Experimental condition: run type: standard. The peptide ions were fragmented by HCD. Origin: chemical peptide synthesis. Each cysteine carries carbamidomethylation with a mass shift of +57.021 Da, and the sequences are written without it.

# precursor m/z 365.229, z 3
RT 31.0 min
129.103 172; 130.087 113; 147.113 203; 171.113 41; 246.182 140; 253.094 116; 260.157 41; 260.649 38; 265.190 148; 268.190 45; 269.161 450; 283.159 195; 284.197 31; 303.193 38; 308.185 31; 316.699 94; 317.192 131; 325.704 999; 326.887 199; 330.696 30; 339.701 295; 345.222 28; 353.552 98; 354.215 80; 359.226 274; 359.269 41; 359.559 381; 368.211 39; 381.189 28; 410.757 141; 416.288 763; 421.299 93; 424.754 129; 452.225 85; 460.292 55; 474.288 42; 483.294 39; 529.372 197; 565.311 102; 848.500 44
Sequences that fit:
* DHKALLGLVK, probability 99%
Modifications: none; Bond coverage: 9 of 9; Order taken from the database: none
Assigned peaks: 147.113 y1, 246.182 y2, 359.269 y3, 416.288 y4, 529.372 y5, 265.190 y5^2, 421.299 y8^2, 326.887 y9^3, 253.094 b2, 381.189 b3, 452.225 b4, 565.311 b5, 283.159 b5^2, 339.701 b6^2, 368.211 b7^2, 848.500 b8, 424.754 b8^2, 474.288 b9^2, 129.103 y1-H2O, 130.087 y1-NH3, 330.696 b6-H2O^2, 359.226 precursor-H2O^3, 171.113 int LG, 284.197 int LLG